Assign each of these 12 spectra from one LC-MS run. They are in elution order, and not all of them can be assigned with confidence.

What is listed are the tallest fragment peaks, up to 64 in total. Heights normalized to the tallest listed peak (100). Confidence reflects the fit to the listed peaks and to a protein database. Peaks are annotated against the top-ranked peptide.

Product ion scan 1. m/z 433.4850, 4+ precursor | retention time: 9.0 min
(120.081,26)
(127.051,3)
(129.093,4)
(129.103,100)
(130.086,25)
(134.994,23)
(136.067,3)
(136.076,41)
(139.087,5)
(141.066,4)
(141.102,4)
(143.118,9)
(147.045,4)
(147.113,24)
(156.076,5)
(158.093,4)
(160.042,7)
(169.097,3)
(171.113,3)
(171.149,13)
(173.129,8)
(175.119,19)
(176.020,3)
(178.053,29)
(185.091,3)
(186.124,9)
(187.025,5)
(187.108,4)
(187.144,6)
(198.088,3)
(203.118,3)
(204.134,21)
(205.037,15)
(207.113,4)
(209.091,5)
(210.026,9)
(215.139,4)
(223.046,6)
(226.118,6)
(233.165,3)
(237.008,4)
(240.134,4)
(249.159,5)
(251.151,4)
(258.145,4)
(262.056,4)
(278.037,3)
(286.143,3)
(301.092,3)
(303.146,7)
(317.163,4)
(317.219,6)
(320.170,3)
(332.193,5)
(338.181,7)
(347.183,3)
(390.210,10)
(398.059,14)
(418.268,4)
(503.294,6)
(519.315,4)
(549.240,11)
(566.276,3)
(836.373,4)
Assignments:
m/z 129.10: y1-H2O
m/z 130.09: y1-NH3
m/z 136.08: imm Y
m/z 147.11: y1
m/z 186.12: y2-H2O
m/z 187.11: y2-NH3
m/z 204.13: y2
m/z 251.15: y5-H2O(2+)
m/z 303.15: b2-NH3
m/z 317.22: y3
m/z 320.17: b2
m/z 418.27: y4
m/z 519.32: y5
m/z 549.24: b4
Leading candidate: YRNDKN[Deamidated]GIIHTTLGK
ID confidence: good
Could also be: nothing close
Calculated monoisotopic mass: 1729.9111 Da
Backbone bonds with an ion: 7 of 14
Neutral mass: 1729.911 Da

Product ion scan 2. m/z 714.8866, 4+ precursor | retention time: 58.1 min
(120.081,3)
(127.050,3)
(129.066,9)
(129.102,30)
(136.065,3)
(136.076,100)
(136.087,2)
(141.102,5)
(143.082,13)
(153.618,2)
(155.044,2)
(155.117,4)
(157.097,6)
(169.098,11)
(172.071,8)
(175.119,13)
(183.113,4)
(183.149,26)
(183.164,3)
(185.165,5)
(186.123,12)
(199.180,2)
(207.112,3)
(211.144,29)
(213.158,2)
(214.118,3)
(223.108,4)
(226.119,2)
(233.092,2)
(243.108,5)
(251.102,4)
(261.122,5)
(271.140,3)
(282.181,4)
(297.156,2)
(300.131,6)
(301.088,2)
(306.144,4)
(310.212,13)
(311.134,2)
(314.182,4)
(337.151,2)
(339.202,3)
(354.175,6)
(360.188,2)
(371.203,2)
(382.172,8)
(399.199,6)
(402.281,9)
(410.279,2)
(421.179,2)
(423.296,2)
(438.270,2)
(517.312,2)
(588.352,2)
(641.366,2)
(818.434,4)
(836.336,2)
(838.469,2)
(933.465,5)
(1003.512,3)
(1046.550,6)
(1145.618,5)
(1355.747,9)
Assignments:
m/z 136.08: imm Y
m/z 143.08: b2
m/z 175.12: y1
m/z 214.12: int GVG
m/z 243.11: int AGN
m/z 271.14: int GNV
m/z 282.18: int PAI
m/z 300.13: int GAGN
m/z 306.14: b3
m/z 310.21: int VPI
m/z 339.20: int PAIG
m/z 360.19: int SSGK
m/z 402.28: y3
m/z 410.28: int KPAI
m/z 423.30: int PIVI
m/z 438.27: int PAIGV
m/z 517.31: y4
m/z 588.35: y5
m/z 818.43: y7
m/z 933.47: y8
m/z 1003.51: b11
m/z 1046.55: y9
m/z 1145.62: y10
m/z 1355.75: y12
Leading candidate: AAYSSGKPAIGVGAGNVPIVIDETADVKR via the M+1 peak
ID confidence: good
Could also be: nothing close
Calculated monoisotopic mass: 2854.5189 Da
Backbone bonds with an ion: 12 of 28
Neutral mass: 2855.517 Da (M+1 peak)

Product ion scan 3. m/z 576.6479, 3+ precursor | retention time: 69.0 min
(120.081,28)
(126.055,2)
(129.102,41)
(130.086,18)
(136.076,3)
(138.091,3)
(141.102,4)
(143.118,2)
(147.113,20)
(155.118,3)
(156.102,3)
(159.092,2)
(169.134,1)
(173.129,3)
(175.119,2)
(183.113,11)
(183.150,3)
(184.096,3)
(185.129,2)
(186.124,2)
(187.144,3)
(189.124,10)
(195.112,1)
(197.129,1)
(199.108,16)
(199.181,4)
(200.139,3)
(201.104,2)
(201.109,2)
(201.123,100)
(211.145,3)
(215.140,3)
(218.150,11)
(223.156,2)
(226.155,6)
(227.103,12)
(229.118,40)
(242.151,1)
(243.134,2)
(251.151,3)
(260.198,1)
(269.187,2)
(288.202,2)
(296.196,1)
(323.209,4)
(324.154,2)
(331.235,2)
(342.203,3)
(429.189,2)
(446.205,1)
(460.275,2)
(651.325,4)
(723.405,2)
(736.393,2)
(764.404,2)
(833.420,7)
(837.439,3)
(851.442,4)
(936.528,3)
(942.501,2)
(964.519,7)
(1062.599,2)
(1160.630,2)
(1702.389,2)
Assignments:
m/z 120.08: imm F
m/z 129.10: y1-H2O
m/z 130.09: y1-NH3
m/z 147.11: y1
m/z 183.15: int LP-CO
m/z 185.13: int IA
m/z 195.11: int PP
m/z 199.11: int PE-CO
m/z 200.14: y2-H2O
m/z 201.12: a2
m/z 211.15: int LP
m/z 215.14: int EI-CO
m/z 218.15: y2
m/z 226.16: int PK
m/z 227.10: int PE
m/z 229.12: b2
m/z 243.13: int EI
m/z 323.21: int PPK
m/z 324.15: int PEP
m/z 331.24: y3
m/z 342.20: b3
m/z 460.28: y4
m/z 736.39: y6
m/z 837.44: y7
Leading candidate: DLLPEPPKTFEEIAK via the M+1 peak
ID confidence: firm
Could also be: nothing close
Calculated monoisotopic mass: 1725.9189 Da
Backbone bonds with an ion: 8 of 14
Neutral mass: 1726.922 Da (M+1 peak)

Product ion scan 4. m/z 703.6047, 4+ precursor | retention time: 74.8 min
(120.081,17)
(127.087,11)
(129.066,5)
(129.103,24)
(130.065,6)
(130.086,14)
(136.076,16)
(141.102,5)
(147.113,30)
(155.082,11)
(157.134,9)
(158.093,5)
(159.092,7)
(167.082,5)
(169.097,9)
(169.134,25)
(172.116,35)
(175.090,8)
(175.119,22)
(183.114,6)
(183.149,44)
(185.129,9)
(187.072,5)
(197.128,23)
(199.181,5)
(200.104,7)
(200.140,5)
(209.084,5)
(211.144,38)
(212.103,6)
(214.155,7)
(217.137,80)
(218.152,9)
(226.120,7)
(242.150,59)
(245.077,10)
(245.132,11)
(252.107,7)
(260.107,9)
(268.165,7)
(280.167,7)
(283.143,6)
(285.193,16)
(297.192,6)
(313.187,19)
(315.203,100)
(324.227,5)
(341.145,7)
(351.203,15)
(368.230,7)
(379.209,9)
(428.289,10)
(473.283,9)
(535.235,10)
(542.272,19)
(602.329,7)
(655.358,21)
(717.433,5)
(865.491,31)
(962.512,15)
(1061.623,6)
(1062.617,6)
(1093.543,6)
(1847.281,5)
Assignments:
m/z 120.08: imm F
m/z 136.08: imm Y
m/z 158.09: y1-NH3
m/z 175.12: y1
m/z 217.14: a2
m/z 245.13: b2
m/z 324.23: int PLI
m/z 379.21: y3
m/z 542.27: y4
m/z 655.36: y5
m/z 865.49: y7
m/z 1061.62: y9
Leading candidate: MLDEETGQAHTAHTNLPVPLIYFGR via the M+1 peak
ID confidence: good
Could also be: nothing close
Calculated monoisotopic mass: 2809.3857 Da
Backbone bonds with an ion: 7 of 24
Neutral mass: 2810.390 Da (M+1 peak)

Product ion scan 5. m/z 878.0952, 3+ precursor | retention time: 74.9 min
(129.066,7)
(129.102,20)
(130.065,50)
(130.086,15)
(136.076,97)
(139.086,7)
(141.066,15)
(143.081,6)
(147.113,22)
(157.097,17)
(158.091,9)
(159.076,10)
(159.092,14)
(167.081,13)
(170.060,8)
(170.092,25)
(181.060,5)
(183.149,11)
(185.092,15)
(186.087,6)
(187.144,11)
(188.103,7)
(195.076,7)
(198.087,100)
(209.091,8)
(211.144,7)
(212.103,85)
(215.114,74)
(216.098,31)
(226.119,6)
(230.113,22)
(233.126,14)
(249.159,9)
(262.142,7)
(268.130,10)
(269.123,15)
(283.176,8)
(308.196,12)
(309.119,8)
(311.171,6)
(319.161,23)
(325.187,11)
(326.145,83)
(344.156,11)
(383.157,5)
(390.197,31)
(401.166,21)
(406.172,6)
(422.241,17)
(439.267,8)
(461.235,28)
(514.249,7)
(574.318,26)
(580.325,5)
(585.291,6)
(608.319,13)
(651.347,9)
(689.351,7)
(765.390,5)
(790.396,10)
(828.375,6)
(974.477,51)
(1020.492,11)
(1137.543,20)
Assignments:
m/z 129.07: int AG
m/z 129.10: y1-H2O
m/z 130.09: y1-NH3
m/z 136.08: imm Y
m/z 141.07: int GT-H2O
m/z 143.08: int AA
m/z 147.11: y1
m/z 157.10: int PS-CO
m/z 158.09: int QG-CO
m/z 159.08: int GT
m/z 159.09: imm W
m/z 167.08: int PS-H2O
m/z 183.15: int PL-CO
m/z 185.09: int PS
m/z 186.09: int QG
m/z 188.10: a3
m/z 198.09: b3-H2O
m/z 211.14: int PL
m/z 212.10: int TQ-H2O
m/z 216.10: b3
m/z 226.12: int QP
m/z 230.11: int TQ
m/z 262.14: y2
m/z 308.20: int PPL
m/z 319.16: y3
m/z 325.19: int PLN
m/z 326.15: b4-H2O
m/z 344.16: b4
m/z 390.20: y4
m/z 401.17: int PSTD
m/z 422.24: int PPLN
m/z 461.24: y5
m/z 514.25: int PSTDL
m/z 574.32: y6
m/z 585.29: int PSTDLA
m/z 608.32: int PPLNW
m/z 651.35: b7
m/z 689.35: y7
m/z 765.39: b8
m/z 790.40: y8
m/z 974.48: y10
m/z 1020.49: b10-H2O
m/z 1137.54: y11
Leading candidate: GGTQPPLNWSQGGTIYPSTDLAAGDK via the M+1 peak
ID confidence: firm
Could also be: nothing close
Calculated monoisotopic mass: 2630.2613 Da
Backbone bonds with an ion: 14 of 25
From protein: N-acetylglucosamine-binding protein GbpA (gbpA, A0ABT7Q0R4)
Neutral mass: 2631.264 Da (M+1 peak)

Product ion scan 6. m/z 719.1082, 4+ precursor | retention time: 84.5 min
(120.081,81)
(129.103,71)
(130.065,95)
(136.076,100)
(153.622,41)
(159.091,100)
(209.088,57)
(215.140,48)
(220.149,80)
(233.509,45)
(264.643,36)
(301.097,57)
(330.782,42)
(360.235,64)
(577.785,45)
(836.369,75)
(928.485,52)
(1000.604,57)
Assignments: nothing assigned
Leading candidate: not identified
Neutral mass: 2872.404 Da

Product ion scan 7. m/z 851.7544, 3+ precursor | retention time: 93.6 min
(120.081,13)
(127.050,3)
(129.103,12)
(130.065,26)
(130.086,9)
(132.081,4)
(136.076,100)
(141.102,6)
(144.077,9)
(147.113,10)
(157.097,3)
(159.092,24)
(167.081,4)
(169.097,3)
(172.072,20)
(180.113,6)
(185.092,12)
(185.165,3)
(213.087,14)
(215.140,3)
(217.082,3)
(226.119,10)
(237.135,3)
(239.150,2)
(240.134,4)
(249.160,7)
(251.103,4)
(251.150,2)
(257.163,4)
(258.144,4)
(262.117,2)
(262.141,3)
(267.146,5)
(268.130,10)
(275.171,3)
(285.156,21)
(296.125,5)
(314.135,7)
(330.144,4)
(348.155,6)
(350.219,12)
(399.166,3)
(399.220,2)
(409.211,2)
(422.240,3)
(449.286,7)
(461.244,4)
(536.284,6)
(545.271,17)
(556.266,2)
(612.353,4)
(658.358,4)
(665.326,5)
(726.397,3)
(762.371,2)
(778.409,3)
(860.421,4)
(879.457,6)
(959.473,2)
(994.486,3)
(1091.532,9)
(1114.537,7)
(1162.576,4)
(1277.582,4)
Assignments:
m/z 120.08: imm F
m/z 129.10: y1-H2O
m/z 130.09: y1-NH3
m/z 136.08: imm Y
m/z 141.10: int AP-CO
m/z 147.11: y1
m/z 159.09: imm W
m/z 169.10: int AP
m/z 185.09: int PD-CO
m/z 185.17: a2
m/z 213.09: int PD
m/z 215.14: int TL
m/z 217.08: int DT
m/z 237.14: int HV
m/z 251.15: int LH
m/z 257.16: y2-H2O
m/z 258.14: y2-NH3
m/z 262.12: int NF
m/z 275.17: y2
m/z 296.13: int PDT-H2O
m/z 314.14: int PDT
m/z 350.22: b3
m/z 422.24: y3
m/z 449.29: b4
m/z 536.28: y4
m/z 556.27: int PDTLE
m/z 612.35: b5
m/z 665.33: y5
m/z 726.40: b6
m/z 778.41: y6
m/z 879.46: y7
m/z 994.49: y8
m/z 1091.53: y9
m/z 1114.54: b9
m/z 1162.58: y10
m/z 1277.58: b10
Leading candidate: VLHVYNWSDYIAPDTLENFQK via the M+1 peak
ID confidence: firm
Could also be: nothing close
Calculated monoisotopic mass: 2551.2383 Da
Backbone bonds with an ion: 16 of 20
Neutral mass: 2552.241 Da (M+1 peak)

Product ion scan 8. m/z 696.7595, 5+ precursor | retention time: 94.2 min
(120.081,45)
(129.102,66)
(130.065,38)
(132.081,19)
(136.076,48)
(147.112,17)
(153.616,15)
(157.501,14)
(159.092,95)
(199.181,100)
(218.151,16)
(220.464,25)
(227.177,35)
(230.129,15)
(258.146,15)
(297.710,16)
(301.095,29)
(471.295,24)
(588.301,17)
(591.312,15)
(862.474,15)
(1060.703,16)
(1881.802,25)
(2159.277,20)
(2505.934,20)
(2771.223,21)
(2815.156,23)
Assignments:
m/z 120.08: imm F
m/z 129.10: y1-H2O
m/z 136.08: imm Y
m/z 147.11: y1
m/z 159.09: imm W
m/z 218.15: y2
m/z 258.15: int TGV
m/z 471.30: y5
m/z 591.31: b5
m/z 862.47: b8
Leading candidate: KADYLLTGVWAQSAVDEAHKYGDIQTFPGVAK via the M+1 peak
ID confidence: tentative
Could also be: nothing close
Neutral mass: 3478.761 Da (M+1 peak)

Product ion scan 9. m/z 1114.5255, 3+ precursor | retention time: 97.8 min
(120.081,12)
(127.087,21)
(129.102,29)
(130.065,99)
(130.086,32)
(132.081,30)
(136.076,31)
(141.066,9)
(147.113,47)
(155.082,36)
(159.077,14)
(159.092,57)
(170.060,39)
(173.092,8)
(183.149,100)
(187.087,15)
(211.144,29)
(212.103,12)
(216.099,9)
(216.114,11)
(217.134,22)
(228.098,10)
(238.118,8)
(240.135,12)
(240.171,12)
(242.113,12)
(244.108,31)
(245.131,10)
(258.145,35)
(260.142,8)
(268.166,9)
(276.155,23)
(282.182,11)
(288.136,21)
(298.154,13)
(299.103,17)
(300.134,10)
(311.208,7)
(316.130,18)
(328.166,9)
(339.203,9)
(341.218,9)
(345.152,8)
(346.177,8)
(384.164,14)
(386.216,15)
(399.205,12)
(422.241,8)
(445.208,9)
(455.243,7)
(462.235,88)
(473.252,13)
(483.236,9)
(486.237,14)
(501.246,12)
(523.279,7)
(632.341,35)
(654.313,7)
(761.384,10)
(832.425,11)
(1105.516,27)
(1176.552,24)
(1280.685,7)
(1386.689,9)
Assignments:
m/z 120.08: imm F
m/z 127.09: int GP-CO
m/z 129.10: y1-H2O
m/z 130.09: y1-NH3
m/z 136.08: imm Y
m/z 141.07: int TG-H2O
m/z 147.11: y1
m/z 155.08: int GP
m/z 159.08: int TG
m/z 159.09: imm W
m/z 173.09: int TA
m/z 183.15: int PI-CO
m/z 211.14: int PI
m/z 212.10: int NP
m/z 216.10: int AGS
m/z 216.11: a2
m/z 217.13: int PF-CO
m/z 244.11: b2
m/z 245.13: int PF
m/z 258.15: y2-H2O
m/z 268.17: int GPI
m/z 276.16: y2
m/z 282.18: int PIA
m/z 288.14: int WT
m/z 316.13: int WE
m/z 328.17: int PFT-H2O
m/z 339.20: int GPIA
m/z 345.15: b3
m/z 346.18: int PFT
m/z 384.16: b4-H2O
m/z 445.21: y3-NH3
m/z 462.24: y3
m/z 473.25: a5
m/z 483.24: b5-H2O
m/z 486.24: int EGIW
m/z 501.25: b5
m/z 632.34: y5
m/z 761.38: y6
m/z 832.43: y7
m/z 1105.52: y10
m/z 1176.55: y11
m/z 1386.69: y13
Leading candidate: GWTGVSGYQGNNPFTGTATGPIAGSEAEGIWEK via the M+2 peak
ID confidence: good
Could also be: nothing close
Calculated monoisotopic mass: 3338.5480 Da
Backbone bonds with an ion: 12 of 32
Neutral mass: 3340.555 Da (M+2 peak)

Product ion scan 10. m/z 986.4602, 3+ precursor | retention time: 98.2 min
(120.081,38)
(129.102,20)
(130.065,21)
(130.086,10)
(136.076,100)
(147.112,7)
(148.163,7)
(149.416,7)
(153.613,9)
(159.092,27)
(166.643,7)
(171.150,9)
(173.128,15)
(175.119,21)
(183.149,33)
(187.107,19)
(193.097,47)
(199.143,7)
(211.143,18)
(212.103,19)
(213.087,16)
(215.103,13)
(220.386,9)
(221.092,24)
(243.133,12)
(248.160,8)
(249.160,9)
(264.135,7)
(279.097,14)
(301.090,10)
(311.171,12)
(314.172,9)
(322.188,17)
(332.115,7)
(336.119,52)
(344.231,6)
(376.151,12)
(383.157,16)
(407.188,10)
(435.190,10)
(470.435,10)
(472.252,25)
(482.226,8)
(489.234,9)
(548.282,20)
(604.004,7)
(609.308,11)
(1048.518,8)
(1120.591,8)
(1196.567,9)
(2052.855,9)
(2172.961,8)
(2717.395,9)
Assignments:
m/z 120.08: imm F
m/z 136.08: imm Y
m/z 175.12: y1
m/z 193.10: a2
m/z 221.09: b2
m/z 314.17: int DVV
m/z 336.12: b3
m/z 376.15: int PDY
m/z 435.19: b4
m/z 472.25: y4
m/z 489.23: int PDYL
m/z 609.31: y5
m/z 1048.52: y9
Leading candidate: GYDVVLSN[Deamidated]PDYLYFDFPNEVHPAER
ID confidence: tentative
Could also be: GYDVVLSNPDYLYFDFPN[Deamidated]EVHPAER [speculative]; GYDVVLSNPDYLYFDFPNEVHPAER via the M+1 peak [speculative]
Neutral mass: 2956.359 Da

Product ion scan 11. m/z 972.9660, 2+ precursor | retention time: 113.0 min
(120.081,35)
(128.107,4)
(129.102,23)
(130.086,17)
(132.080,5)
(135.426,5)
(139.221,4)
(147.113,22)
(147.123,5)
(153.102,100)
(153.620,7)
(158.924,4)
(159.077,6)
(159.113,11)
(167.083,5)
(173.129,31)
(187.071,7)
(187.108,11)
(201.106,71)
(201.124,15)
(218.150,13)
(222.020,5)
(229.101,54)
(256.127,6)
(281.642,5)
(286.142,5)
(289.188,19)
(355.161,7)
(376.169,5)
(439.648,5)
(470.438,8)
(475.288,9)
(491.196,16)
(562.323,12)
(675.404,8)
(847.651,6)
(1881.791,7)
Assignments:
m/z 120.08: imm F
m/z 129.10: y1-H2O
m/z 130.09: y1-NH3
m/z 147.11: y1
m/z 173.13: a2
m/z 201.12: b2
m/z 218.15: y2
m/z 289.19: y3
m/z 376.17: int PMF
m/z 475.29: y5
m/z 491.20: int PMFD
m/z 562.32: y6
m/z 675.40: y7
Leading candidate: TVPMFDDAMNFISSVAAK via the M+1 peak
ID confidence: good
Could also be: nothing close
Calculated monoisotopic mass: 1942.9169 Da
Backbone bonds with an ion: 7 of 17
Neutral mass: 1943.917 Da (M+1 peak)

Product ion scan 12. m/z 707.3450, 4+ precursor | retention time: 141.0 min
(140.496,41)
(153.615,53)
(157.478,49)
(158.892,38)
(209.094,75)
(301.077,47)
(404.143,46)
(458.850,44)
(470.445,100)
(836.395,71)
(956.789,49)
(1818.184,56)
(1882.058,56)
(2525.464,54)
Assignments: nothing assigned
Leading candidate: no reliable match
Neutral mass: 2825.351 Da

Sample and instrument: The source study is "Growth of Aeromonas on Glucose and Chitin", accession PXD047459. Organisms in this study: Aeromonas bestiarum and Aeromonas rivuli. Experimental condition: strain: DSM 13956; material: culture supernatant (secretome); medium: M9 minimal medium with amorphous chitin 0.5 g/L. Enzymatic digestion was performed using trypsin. Tandem mass spectra were obtained on Q Exactive HF by means of HCD fragmentation.